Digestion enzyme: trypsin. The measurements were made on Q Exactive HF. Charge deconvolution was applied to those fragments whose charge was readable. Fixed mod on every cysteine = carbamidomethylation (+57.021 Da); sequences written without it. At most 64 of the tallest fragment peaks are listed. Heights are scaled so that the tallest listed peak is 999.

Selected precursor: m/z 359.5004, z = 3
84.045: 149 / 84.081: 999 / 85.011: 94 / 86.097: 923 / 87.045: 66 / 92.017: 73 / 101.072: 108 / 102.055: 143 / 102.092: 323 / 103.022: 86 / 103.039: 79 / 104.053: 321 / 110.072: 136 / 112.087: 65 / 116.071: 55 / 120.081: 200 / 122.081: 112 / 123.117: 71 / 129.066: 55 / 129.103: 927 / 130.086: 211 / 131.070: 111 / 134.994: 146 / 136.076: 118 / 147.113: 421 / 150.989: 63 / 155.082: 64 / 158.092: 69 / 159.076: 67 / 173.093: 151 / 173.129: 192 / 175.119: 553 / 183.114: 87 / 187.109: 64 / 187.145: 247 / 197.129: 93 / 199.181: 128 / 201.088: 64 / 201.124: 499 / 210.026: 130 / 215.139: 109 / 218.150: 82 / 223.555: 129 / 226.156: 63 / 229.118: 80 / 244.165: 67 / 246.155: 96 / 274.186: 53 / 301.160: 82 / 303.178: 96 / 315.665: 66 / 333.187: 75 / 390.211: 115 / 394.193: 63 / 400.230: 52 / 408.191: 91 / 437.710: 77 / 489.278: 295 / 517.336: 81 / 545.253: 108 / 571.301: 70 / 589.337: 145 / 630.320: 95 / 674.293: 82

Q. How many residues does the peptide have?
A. The peptide is 9 residues long.

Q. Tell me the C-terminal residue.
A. Lysine (K)

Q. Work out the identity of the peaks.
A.
immonium K-NH3	84.081
y1-H2O	129.103
immonium L/I	86.097
y1	147.113
immonium M	104.053
y1-NH3	130.086
immonium E-H2O	84.045
immonium E	102.055
immonium H	110.072
y4	545.253
y3	408.191
y5	674.293
y7²⁺	437.710
y6²⁺	394.193
y2-NH3²⁺	116.071

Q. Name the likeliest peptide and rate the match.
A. MASLEHCTK
How sure: 0.99
Close rivals: none found

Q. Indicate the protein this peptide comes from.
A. Probable metalloprotease ARX1 (ARX1, Q03862, Saccharomyces cerevisiae), residues 323 to 331.

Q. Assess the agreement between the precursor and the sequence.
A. Taking 359.5003 as the calculated m/z, the error equals +0.3 ppm.

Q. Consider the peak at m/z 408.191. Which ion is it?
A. The ion y3 accounts for m/z 408.191: the last 3 residues (CTK), charge 1+.